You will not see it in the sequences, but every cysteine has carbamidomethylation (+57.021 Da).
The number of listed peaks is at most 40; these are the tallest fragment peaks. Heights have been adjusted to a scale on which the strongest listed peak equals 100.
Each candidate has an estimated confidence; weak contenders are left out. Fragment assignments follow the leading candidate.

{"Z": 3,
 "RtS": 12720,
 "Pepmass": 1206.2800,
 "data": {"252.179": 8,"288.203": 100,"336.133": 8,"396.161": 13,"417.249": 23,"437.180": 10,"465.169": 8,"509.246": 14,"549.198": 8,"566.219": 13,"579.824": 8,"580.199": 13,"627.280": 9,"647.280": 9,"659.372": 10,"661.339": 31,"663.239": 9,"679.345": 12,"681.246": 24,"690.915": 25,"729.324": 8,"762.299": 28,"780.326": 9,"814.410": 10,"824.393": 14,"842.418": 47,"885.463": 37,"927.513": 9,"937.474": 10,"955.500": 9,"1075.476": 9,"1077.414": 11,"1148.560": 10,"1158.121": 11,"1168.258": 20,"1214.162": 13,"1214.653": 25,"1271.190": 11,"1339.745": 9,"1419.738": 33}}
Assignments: y2 288.203, y3 417.249, int. PDDHT 566.219, b5 580.199, y5 659.372, b6-H2O 663.239, b6 681.246, y11++ 690.915, b7-H2O 762.299, b7 780.326, y7 885.463, y15++ 927.513, b9 1077.414, y20++ 1214.162, y20++ M+1 1214.653
Match: DPDDHTVCHLLFANQTEKDILLRPELEELR
Reliability: 90%
Calculated mass: 3615.7991 Da
Share of listed intensity explained: 51%
From protein: NADH-cytochrome b5 reductase 3 (CYB5R3, P00387)
Taxon: Homo sapiens
Order taken from the database: D1-H5, C8-H9, L11-Q15, T16-D19, I20-R23, P24-E25, L26-E27, L29-R30

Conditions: Organism: Homo sapiens. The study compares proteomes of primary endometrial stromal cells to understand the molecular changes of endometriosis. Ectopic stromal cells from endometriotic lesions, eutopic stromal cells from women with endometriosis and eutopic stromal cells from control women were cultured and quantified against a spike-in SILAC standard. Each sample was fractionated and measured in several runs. Recorded for this sample: material: eutopic endometrial stromal cells; clinical group: control (no endometriosis); method: SILAC spike-in standard, Q Exactive LC-MS/MS. Proteins were cut into peptides with trypsin. Fragmentation = HCD.